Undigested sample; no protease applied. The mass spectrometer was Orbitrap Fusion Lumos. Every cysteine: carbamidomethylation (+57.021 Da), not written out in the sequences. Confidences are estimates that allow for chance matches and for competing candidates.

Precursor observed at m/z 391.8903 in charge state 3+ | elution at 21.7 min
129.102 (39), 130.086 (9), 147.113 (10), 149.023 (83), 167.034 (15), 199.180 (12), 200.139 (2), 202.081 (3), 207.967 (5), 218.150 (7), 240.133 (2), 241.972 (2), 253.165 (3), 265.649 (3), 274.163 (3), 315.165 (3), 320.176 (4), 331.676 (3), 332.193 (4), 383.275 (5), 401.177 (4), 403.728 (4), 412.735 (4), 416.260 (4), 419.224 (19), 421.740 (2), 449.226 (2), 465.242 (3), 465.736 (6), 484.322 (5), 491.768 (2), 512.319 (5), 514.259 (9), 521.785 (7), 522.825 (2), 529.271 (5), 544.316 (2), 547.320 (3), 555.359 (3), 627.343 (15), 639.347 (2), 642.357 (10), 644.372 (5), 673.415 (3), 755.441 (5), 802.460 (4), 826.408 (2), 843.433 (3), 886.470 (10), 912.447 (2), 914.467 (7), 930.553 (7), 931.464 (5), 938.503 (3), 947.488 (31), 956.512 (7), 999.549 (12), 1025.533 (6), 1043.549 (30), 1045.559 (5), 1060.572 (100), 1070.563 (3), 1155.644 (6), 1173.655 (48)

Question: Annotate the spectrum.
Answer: 147.113 y1, 218.150 y2, 332.193 y3, 419.224 y4, 547.320 y5, 274.163 y5^2+, 331.676 y6^2+, 947.488 y8, 1060.572 y9, 383.275 b3, 512.319 b4, 627.343 b5, 755.441 b6, 421.740 b7^2+, 956.512 b8, 129.102 y1-H2O, 130.086 y1-NH3, 200.139 y2-H2O, 315.165 y3-NH3, 265.649 y5-NH3^2+, 465.242 y8-H2O^2+, 465.736 y8-NH3^2+, 1043.549 y9-NH3, 521.785 y9-H2O^2+, 412.735 b7-H2O^2+, 938.503 b8-H2O, 199.180 a2, 484.322 a4, 1173.655 precursor, 202.081 internal-SN, 401.177 internal-RED, 514.259 internal-IRED, 529.271 internal-REDK

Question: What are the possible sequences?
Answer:
1. LIREDKSNAK	99%

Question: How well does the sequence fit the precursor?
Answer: A theoretical m/z of 391.8911 puts the error at -1.9 ppm.

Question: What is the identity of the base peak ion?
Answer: m/z 1060.572 is y9: the last 9 residues (IREDKSNAK), charge 1+.

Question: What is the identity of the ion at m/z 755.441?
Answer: It is b6 at m/z 755.441: the first 6 residues (LIREDK), charge 1+.